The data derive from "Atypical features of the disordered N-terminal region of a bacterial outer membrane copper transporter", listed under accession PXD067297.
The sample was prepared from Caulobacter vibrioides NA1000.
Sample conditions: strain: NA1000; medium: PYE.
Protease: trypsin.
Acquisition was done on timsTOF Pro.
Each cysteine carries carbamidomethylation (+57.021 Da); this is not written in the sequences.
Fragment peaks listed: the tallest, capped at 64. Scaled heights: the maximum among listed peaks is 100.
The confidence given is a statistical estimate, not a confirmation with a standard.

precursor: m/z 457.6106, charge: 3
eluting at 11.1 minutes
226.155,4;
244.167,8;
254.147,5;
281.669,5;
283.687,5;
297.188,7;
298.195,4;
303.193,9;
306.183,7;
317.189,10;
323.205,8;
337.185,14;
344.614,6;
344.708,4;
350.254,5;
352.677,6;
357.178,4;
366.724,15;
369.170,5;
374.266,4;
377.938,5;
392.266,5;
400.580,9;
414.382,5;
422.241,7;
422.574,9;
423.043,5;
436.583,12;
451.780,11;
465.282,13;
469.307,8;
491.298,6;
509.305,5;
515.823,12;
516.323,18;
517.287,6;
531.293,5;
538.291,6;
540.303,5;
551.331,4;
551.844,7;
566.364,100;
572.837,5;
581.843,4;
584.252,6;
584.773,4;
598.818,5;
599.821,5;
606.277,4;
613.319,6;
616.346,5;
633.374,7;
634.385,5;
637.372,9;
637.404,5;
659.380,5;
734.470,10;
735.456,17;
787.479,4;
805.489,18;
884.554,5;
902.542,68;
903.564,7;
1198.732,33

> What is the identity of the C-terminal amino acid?
K, lysine.

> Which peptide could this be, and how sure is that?
  TAPAKPAPAPPKPK, probability 0.99

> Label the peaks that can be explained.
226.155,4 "y2-H2O";
244.167,8 "y2";
254.147,5 "?";
281.669,5 "?";
283.687,5 "y5^2";
297.188,7 "?";
298.195,4 "?";
303.193,9 "?";
306.183,7 "?";
317.189,10 "?";
323.205,8 "PPK internal";
337.185,14 "PAPA internal";
344.614,6 "?";
344.708,4 "?";
350.254,5 "?";
352.677,6 "?";
357.178,4 "?";
366.724,15 "?";
369.170,5 "?";
374.266,4 "?";
377.938,5 "?";
392.266,5 "?";
400.580,9 "?";
414.382,5 "?";
422.241,7 "?";
422.574,9 "?";
423.043,5 "?";
436.583,12 "?";
451.780,11 "y9^2";
465.282,13 "PAKPA internal";
469.307,8 "y4";
491.298,6 "PAPPK internal";
509.305,5 "?";
515.823,12 "y10^2";
516.323,18 "?";
517.287,6 "?";
531.293,5 "PAPAPP internal";
538.291,6 "?";
540.303,5 "?";
551.331,4 "?";
551.844,7 "?";
566.364,100 "y5";
572.837,5 "?";
581.843,4 "?";
584.252,6 "?";
584.773,4 "?";
598.818,5 "?";
599.821,5 "?";
606.277,4 "?";
613.319,6 "?";
616.346,5 "?";
633.374,7 "?";
634.385,5 "?";
637.372,9 "b7";
637.404,5 "y6";
659.380,5 "?";
734.470,10 "y7";
735.456,17 "?";
787.479,4 "?";
805.489,18 "y8";
884.554,5 "?";
902.542,68 "y9";
903.564,7 "?";
1198.732,33 "y12"

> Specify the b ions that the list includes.
b7.

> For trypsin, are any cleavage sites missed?
None present.

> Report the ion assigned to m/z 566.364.
Peak at m/z 566.364, assigned y5: the last 5 residues (PPKPK), charge 1+.